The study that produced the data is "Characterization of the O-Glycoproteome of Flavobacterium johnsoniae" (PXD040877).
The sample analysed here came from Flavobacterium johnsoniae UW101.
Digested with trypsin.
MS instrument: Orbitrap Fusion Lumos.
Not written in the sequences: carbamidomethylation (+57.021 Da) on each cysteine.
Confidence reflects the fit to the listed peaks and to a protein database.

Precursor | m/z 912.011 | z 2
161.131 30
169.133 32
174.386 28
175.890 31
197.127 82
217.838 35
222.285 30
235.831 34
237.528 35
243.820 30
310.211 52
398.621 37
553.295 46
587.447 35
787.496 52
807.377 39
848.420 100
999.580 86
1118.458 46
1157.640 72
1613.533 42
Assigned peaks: 787.50 y7+; 999.58 y9+ +PD; 1157.64 y11+ +SA; 197.13 b2+ +[+26.0157]-LG; 310.21 b3+ +L; 553.30 b5+ +EN; 169.13 a2+
What it could be:
- [+26.0157]-LGLENISAPDLLATLTR: 40%
Measured neutral mass: 1822.007 Da